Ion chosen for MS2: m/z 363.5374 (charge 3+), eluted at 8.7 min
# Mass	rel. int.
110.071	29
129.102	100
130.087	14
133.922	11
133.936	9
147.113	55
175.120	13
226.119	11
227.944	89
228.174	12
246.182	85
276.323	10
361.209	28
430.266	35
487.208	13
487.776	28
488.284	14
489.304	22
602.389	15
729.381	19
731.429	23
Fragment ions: 147.113 y_1 +K, 246.182 y_2 +V, 361.209 y_3 +D, 489.304 y_4 +K, 602.389 y_5 +I, 731.429 y_6 +E, 430.266 y_7^2 +K, 487.776 y_8^2 +D, 129.102 y_1-H2O, 130.087 y_1-NH3
Top candidate: NDKEIKDVK (99%)
Mass error: +2.8 ppm | Share of listed intensity explained: 64% | Cleavages seen: 8 of 8 | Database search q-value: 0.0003 | Observed mass: 1087.590 Da | Residues whose order the peaks leave open: none

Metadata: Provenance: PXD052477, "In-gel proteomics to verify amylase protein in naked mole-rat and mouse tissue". Species listed for the study: Mus musculus and Heterocephalus glaber. The study asks how naked mole-rat hearts handle glycogen under anoxia and whether amylase protein is present in naked mole-rat and mouse organs. Heart, liver and brain homogenates from both species were separated by SDS-PAGE, and bands in the expected amylase size ranges were excised and analysed by proteomics to verify amylase. Sample details: extract: in-gel tryptic digest. Proteins were subjected to digestion with trypsin. Recorded with HCD fragmentation (instrument: Orbitrap Exploris 480).